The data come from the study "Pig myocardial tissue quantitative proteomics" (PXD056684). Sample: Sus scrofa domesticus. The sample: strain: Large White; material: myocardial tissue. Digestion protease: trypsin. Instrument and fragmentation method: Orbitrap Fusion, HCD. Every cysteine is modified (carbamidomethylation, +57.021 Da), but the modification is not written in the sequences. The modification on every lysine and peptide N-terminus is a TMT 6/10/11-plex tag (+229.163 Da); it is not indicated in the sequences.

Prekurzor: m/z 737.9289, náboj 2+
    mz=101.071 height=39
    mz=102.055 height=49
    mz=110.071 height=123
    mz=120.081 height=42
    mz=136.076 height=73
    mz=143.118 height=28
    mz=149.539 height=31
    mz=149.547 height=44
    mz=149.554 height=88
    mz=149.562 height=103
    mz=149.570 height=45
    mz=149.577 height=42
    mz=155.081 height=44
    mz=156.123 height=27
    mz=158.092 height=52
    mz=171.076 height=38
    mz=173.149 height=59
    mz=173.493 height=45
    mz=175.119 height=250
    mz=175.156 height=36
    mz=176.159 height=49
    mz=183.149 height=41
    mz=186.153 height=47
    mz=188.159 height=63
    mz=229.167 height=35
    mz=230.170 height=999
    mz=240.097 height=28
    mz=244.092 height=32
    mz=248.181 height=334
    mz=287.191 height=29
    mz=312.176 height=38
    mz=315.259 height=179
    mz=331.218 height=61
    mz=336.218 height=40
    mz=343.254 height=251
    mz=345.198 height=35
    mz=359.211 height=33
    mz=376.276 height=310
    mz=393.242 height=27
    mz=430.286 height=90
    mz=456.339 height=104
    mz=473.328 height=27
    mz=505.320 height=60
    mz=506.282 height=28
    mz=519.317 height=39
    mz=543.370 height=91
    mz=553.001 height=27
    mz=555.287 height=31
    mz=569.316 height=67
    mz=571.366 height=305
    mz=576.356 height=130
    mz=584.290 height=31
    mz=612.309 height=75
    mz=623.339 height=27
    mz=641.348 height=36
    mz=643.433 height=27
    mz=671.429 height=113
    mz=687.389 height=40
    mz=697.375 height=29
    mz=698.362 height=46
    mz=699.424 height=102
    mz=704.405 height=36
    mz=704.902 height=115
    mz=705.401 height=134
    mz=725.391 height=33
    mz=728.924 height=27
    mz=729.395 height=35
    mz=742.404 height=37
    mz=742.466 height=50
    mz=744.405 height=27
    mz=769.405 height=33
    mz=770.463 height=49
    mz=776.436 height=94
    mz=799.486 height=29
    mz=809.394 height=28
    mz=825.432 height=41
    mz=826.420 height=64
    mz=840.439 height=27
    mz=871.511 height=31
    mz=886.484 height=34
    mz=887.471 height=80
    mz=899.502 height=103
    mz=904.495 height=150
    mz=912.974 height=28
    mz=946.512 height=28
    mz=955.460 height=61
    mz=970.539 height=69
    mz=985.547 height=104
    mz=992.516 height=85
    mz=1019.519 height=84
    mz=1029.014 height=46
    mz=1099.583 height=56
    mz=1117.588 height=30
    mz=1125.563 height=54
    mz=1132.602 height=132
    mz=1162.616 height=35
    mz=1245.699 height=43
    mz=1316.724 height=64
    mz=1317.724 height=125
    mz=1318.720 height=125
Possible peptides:
- ILDQAEAEK 99%
Mods: only the fixed ones | Elemental formula: C59[13C]8H113N13[15N]2O21 | Theoretical neutral mass: 1473.8445 Da | Intensity explained: 47% | Bond coverage: 8 of 8 | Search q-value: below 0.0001 | Precursor neutral mass: 1473.843 Da | Order taken from the database: none
Marked peaks: 376.276 (y1+); 505.320 (y2+); 576.356 (y3+); 705.401 (y4+); 776.436 (y5+); 904.495 (y6+); 1019.519 (y7+); 1132.602 (y8+); 343.254 (b1+); 456.339 (b2+); 571.366 (b3+); 699.424 (b4+); 770.463 (b5+); 899.502 (b6+); 970.539 (b7+); 1099.583 (b8+); 687.389 (y4-H2O+); 886.484 (y6-H2O+); 887.471 (y6-NH3+); 315.259 (a1+); 543.370 (a3+); 871.511 (a6+); 728.924 (p-H2O++); 101.071 (imm(Q)); 102.055 (imm(E)); 230.170 (whole tag)
Probable second peptide in the scan: TVLQAGADVGIEQEGTVHR/3 at m/z 737.06, with 175.119 (y1+); 312.176 (y2+); 430.286 (b2+); 569.316 (y5+); 671.429 (b4+); 698.362 (y6+); 742.466 (b5+); 799.486 (b6+); 826.420 (y7+); 955.460 (y8+); 985.547 (b8+); 1125.563 (y10+)